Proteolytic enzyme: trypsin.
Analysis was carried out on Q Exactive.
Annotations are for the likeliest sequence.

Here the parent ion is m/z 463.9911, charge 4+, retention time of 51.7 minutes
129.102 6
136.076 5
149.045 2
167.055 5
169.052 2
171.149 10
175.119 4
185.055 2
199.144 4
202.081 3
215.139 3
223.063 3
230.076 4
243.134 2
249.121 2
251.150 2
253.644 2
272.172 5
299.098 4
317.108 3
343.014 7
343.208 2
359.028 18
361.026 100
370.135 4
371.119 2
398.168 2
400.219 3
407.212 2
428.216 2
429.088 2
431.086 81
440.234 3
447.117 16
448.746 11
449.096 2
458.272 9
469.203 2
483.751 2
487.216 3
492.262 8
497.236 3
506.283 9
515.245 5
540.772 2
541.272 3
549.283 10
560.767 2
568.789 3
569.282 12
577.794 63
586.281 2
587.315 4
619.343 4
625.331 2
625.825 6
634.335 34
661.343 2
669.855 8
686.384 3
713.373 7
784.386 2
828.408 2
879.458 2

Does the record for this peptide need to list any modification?
No modifications to list.

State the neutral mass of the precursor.
It is 1851.935 Da, since (m/z − 1.00728) × 4 gives that value.

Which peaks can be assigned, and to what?
| m/z | ion |
|---|---|
| 175.119 | y1 |
| 272.172 | y2 |
| 343.208 | y3 |
| 400.219 | y6 2+ |
| 448.746 | y7 2+ |
| 492.262 | y8 2+ |
| 549.283 | y9 2+ |
| 577.794 | y10 2+ |
| 634.335 | y11 2+ |
| 669.855 | y12 2+ |
| 713.373 | y13 2+ |
| 199.144 | b2 |
| 428.216 | b4 |
| 515.245 | b5 |
| 586.281 | b6 |
| 619.343 | y5-NH3 |
| 879.458 | y7-NH3 |
| 440.234 | y7-NH3 2+ |
| 483.751 | y8-NH3 2+ |
| 540.772 | y9-NH3 2+ |
| 568.789 | y10-H2O 2+ |
| 569.282 | y10-NH3 2+ |
| 625.331 | y11-H2O 2+ |
| 625.825 | y11-NH3 2+ |
| 661.343 | y12-NH3 2+ |
| 497.236 | b5-H2O |
| 171.149 | a2 |
| 202.081 | internal-NS |
| 230.076 | internal-DN |
| 299.098 | internal-DNS-H2O |
| 317.108 | internal-DNS |
| 136.076 | immonium Y |
| 541.272 | y9-NH3 2+ isotope |

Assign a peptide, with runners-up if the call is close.
VVDNSALGNSPYHRAPR (0.99)

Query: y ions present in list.
y1, y2, y3, y6, y7, y8, y9, y10, y11, y12 and y13.

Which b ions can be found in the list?
b2, b4, b5 and b6.

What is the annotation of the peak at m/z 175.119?
m/z: 175.119 | Ion: y1 | Description: the last residue (R), charge 1+

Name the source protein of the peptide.
Large ribosomal subunit protein uL14m (MRPL14, Q6P1L8, Homo sapiens), residues 40 to 56.